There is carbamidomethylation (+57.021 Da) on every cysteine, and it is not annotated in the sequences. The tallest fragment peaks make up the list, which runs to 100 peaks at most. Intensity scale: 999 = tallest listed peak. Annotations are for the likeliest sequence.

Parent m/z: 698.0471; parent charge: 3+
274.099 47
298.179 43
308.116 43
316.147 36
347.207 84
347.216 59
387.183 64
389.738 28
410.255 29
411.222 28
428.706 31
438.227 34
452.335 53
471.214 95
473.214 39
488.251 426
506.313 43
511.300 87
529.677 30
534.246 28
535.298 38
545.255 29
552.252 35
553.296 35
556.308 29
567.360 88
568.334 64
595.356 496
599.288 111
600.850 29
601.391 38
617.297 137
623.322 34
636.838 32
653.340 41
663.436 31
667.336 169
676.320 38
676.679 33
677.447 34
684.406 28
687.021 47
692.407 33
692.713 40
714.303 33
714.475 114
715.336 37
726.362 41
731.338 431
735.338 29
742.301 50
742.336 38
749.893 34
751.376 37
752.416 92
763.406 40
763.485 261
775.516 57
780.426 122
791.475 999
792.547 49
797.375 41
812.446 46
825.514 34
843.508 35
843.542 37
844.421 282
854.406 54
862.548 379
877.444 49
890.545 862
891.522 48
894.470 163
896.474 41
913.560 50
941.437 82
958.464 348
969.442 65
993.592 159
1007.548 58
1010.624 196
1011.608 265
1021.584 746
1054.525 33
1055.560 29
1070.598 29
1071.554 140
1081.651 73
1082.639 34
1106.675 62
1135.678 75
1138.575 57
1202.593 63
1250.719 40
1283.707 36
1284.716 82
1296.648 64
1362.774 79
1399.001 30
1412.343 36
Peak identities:
y4 488.251
y5 617.297
y6 731.338
y7 844.421
y8 958.464
y9 1071.554
y10 1202.593
b5 595.356
b5++ 298.179
b6 692.407
b7 791.475
b8 890.545
b9 1021.584
b9++ 511.300
y5-CH4SO 553.296
y5-H2O 599.288
y6-CH4SO 667.336
y7-CH4SO 780.426
y8-CH4SO 894.470
y8-NH3 941.437
y9-CH4SO 1007.548
y9-NH3 1054.525
a5 567.360
a7 763.485
a8 862.548
a9 993.592
Putative peptide: DLRPIPVVMINLNEPM[Oxidation]PK
Probability correct: 99%
Mods: oxidation on M16
Precursor error: -1.2 ppm
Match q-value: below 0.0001

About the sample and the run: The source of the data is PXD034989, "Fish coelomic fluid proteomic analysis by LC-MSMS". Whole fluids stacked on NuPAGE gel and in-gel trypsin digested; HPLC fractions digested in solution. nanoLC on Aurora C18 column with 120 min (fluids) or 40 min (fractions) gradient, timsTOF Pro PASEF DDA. The proteins had been digested by trypsin. Recorded on timsTOF Pro.